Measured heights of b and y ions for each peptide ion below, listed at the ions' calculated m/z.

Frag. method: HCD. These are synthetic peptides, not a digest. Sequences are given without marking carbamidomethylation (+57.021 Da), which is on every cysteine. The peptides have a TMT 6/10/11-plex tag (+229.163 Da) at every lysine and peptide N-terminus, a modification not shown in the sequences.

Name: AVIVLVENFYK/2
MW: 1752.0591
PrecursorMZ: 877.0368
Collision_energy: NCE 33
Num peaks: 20
301.207 64 b1
376.276 48 y1
400.276 100 b2
513.360 91 b3
539.339 32 y2
612.428 77 b4
686.407 15 y3
725.512 49 b5
800.450 24 y4
824.581 26 b6
929.493 28 y5
953.623 14 b7
1028.561 25 y6
1067.666 7 b8
1141.646 27 y7
1214.735 5 b9
1240.714 19 y8
1353.798 10 y9
1377.798 2 b10
1452.866 3 y10

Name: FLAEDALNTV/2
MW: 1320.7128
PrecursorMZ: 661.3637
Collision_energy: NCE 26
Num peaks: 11
219.134 30 y2
333.177 11 y3
377.239 2 b1
446.261 2 y4
490.323 3 b2
561.360 7 b3
690.402 8 b4
805.429 28 b5
876.466 100 b6
989.551 100 b7
1103.593 43 b8

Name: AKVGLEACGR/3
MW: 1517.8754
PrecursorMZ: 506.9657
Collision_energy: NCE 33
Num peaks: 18
175.119 25 y1
232.140 7 y2
301.207 10 b1
329.736 24 b2++
379.270 20 b3++
392.171 2 y3
407.781 20 b4++
463.208 28 y4
464.323 27 b5++
528.845 100 b6++
564.363 44 b7++
592.251 8 y5
609.845 14 y9++
644.378 22 b8++
672.889 20 b9++
705.335 3 y6
762.356 14 y7
861.425 5 y8

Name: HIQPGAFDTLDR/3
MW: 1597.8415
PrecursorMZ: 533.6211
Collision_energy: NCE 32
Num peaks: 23
175.119 28 y1
184.118 5 b1++
240.660 6 b2++
290.146 4 y2
304.690 89 b3++
353.216 5 b4++
367.229 99 b1
381.727 30 b5++
383.690 2 y6++
403.230 7 y3
417.245 8 b6++
480.313 96 b2
496.246 63 y9++
504.278 48 y4
548.293 1 b8++
608.372 100 b3
619.305 46 y5
762.446 4 b5
766.373 46 y6
833.483 6 b6
837.410 28 y7
894.432 46 y8
991.484 88 y9

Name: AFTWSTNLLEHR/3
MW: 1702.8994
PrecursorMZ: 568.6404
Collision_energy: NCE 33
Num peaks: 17
175.119 40 y1
301.207 6 b1
312.178 46 y2
391.219 9 y6++
441.220 48 y3
441.743 10 y7++
448.276 17 b2
549.323 100 b3
554.305 84 y4
667.389 34 y5
735.403 41 b4
781.432 49 y6
822.435 23 b5
882.479 24 y7
923.482 11 b6
969.511 21 y8
1037.525 16 b7

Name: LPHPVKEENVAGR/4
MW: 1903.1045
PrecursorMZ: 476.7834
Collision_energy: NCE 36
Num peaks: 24
175.119 9 y1
232.140 4 y2
289.187 18 b3++
303.178 15 y3
337.713 2 b4++
343.254 100 b1
377.587 3 b6+++
387.247 3 b5++
402.246 9 y4
420.601 2 b7+++
440.307 36 b2
443.256 23 y10+++
463.615 3 b8+++
501.629 6 b9+++
516.289 22 y5
521.293 1 y12+++
534.652 2 b10+++
566.320 62 y8++
577.366 56 b3
615.854 33 y9++
645.331 12 y6
664.380 93 y10++
732.910 1 y11++
774.374 12 y7

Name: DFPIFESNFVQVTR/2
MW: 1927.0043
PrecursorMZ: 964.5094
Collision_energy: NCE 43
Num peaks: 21
175.119 18 y1
276.167 6 y2
345.197 100 b1
375.235 3 y3
492.266 23 b2
503.294 4 y4
589.318 12 b3
602.362 3 y5
702.402 18 b4
749.430 3 y6
849.471 6 b5
863.473 1 y7
950.505 7 y8
978.513 3 b6
1065.545 2 b7
1079.548 2 y9
1179.588 3 b8
1226.616 3 y10
1339.700 1 y11
1436.753 4 y12
1583.822 2 y13